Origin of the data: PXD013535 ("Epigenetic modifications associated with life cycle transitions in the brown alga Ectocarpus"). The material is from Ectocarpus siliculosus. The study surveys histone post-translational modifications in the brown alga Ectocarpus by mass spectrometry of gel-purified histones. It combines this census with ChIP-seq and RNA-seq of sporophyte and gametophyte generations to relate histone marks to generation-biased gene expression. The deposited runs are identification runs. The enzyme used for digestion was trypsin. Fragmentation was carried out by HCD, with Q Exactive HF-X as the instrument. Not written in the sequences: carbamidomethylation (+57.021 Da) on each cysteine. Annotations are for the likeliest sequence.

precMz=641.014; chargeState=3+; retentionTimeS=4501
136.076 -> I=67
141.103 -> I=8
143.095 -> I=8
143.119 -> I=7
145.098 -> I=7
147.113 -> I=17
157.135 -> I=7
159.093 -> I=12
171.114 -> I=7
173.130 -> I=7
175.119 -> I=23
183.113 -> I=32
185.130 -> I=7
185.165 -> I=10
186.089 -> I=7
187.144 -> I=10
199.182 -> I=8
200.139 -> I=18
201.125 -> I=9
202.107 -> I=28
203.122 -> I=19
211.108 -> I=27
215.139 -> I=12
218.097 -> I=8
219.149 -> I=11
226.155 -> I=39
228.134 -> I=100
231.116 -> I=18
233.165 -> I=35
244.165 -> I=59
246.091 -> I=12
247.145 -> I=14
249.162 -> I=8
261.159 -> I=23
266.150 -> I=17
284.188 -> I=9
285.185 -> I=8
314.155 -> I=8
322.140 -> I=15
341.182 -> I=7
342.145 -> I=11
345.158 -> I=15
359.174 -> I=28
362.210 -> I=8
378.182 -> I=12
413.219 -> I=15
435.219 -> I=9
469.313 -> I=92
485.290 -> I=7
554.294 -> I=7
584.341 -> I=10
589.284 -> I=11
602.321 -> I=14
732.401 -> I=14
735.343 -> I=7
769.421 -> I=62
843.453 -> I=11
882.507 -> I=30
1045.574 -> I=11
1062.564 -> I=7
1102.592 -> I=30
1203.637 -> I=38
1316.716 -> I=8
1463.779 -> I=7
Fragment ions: 147.113 (y1 +K), 244.165 (y2 +P), 469.313 (y4 +PK), 584.341 (y5 +D), 769.421 (y7 +GQ), 882.507 (y8 +L), 1045.574 (y9 +Y), 1102.592 (y10 +G), 1203.637 (y11 +T), 602.321 (y11²⁺), 1316.716 (y12 +L), 1463.779 (y13 +F), 732.401 (y13²⁺), 228.134 (b2 +LN), 359.174 (b3 +M), 226.155 (y2-H2O), 211.108 (b2-NH3), 342.145 (b3-NH3), 200.139 (a2), 143.119 (internal LG-CO), 171.114 (internal LG), 186.089 (internal GQ), 187.144 (internal LT-CO), 203.122 (internal MV-CO), 215.139 (internal LT), 218.097 (internal NM-CO), 219.149 (internal VF-CO), 231.116 (internal MV), 233.165 (internal FL-CO), 246.091 (internal NM), 247.145 (internal VF), 261.159 (internal FL), 322.140 (internal TGY), 341.182 (internal DPK), 345.158 (internal NMV), 362.210 (internal FLT), 378.182 (internal MVF), 136.076 (immonium Y)
Sequence: LNMVFLTGYLGQDPKPK [0.99]
PTMs: none | Calculated mass: 1920.0179 Da | Bonds covered: 13 of 16 | Residues whose order the peaks leave open: L1-N2, G11-Q12, P14-K15